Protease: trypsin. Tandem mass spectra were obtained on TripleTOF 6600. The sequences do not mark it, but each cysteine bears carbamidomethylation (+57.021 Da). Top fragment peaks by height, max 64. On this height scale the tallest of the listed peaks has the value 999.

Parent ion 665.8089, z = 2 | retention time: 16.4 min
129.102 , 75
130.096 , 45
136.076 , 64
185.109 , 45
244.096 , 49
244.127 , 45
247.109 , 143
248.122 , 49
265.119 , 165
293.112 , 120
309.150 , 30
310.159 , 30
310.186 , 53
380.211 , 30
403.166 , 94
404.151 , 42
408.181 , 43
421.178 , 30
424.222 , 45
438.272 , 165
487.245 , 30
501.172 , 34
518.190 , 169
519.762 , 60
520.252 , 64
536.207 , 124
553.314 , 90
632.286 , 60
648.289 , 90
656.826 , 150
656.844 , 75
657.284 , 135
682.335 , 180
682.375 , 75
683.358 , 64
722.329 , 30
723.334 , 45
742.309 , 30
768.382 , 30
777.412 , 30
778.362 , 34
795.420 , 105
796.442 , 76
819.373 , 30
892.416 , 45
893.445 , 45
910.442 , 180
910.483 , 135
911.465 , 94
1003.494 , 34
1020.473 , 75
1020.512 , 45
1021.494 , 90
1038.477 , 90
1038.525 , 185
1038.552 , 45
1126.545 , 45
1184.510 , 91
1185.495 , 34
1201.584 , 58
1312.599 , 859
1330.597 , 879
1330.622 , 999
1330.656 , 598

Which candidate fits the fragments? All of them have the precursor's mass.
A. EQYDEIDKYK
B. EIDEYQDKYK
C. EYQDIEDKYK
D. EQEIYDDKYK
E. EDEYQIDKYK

Option C, EYQDIEDKYK. Tally of matched b and y ions: 9 for A, 6 for B, 13 for C, 5 for D and 5 for E.

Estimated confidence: very high, 99%
Peak assignments:
y1-H2O 129.102
immonium Y 136.076
a2 265.119
b2 293.112
y2 310.186
b3-H2O 403.166
b3-NH3 404.151
b3 421.178
y3 438.272
b4-H2O 518.190
y8^2 519.762
b4 536.207
y4 553.314
precursor-H2O^2 656.826
precursor-NH3^2 657.284
y5 682.335
y6-H2O 777.412
y6 795.420
y7-H2O 892.416
y7-NH3 893.445
y7 910.442
y8-H2O 1020.512
y8-NH3 1021.494
y8 1038.525
b9 1184.510
b9 13C 1185.495
y9 1201.584
precursor 1330.622